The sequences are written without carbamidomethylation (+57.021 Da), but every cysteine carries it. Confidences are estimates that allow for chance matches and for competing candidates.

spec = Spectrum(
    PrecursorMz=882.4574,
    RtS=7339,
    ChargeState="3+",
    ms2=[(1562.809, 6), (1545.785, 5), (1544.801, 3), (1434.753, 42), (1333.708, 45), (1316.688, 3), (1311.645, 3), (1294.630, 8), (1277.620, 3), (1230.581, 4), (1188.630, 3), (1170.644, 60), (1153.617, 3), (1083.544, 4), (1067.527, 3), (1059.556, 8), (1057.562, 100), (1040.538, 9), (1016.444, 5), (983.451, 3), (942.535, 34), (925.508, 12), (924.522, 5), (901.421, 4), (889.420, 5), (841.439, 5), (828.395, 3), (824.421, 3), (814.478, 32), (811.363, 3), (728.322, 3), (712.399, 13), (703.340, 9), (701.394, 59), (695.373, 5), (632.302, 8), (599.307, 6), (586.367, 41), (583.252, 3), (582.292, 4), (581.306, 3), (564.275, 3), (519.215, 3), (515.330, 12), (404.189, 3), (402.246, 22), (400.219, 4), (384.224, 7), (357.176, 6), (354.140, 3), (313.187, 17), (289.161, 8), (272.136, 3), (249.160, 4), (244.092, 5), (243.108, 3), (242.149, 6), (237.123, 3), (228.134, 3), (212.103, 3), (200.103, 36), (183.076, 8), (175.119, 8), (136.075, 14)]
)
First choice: AQIATNIENQQTYIDQIDAILNR (prob. 0.99)
Mods: none
Formula: C113H185N33O40
Error: +1.8 ppm
Source protein: Cysteine--tRNA ligase (cysS, Q932G0)
Protein's organism: Staphylococcus aureus
Neutral mass: 2644.350 Da
Explained peaks:
  1057.562 y9
  1170.644 y10
  701.394 y6
  1333.708 y11
  1434.753 y12
  586.367 y5
  200.103 b2
  942.535 y8
  814.478 y7
  402.246 y3
  313.187 b3
  136.075 immonium Y
  712.399 b7
  925.508 y8-NH3
  515.330 y4
  1040.538 y9-NH3
  175.119 y1
  1294.630 b12-H2O
  289.161 y2
  183.076 b2-NH3
  384.224 b4
  357.176 internal NIE
  599.307 b6
  242.149 internal QI
  1562.809 y13
  695.373 b7-NH3
  244.092 internal EN
  841.439 b8
  924.522 y8-H2O
  1545.785 y13-NH3
  582.292 b6-NH3
  1083.544 b10
  400.219 internal IATN
  272.136 y2-NH3
  824.421 b8-NH3
  1153.617 y10-NH3
  581.306 b6-H2O
  243.108 internal NQ
  1316.688 y11-NH3
  1544.801 y13-H2O
  228.134 internal NI

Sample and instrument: The origin of the sample is Staphylococcus aureus. Protein cleavage by trypsin. Measurements were performed with Orbitrap Fusion Lumos as the instrument.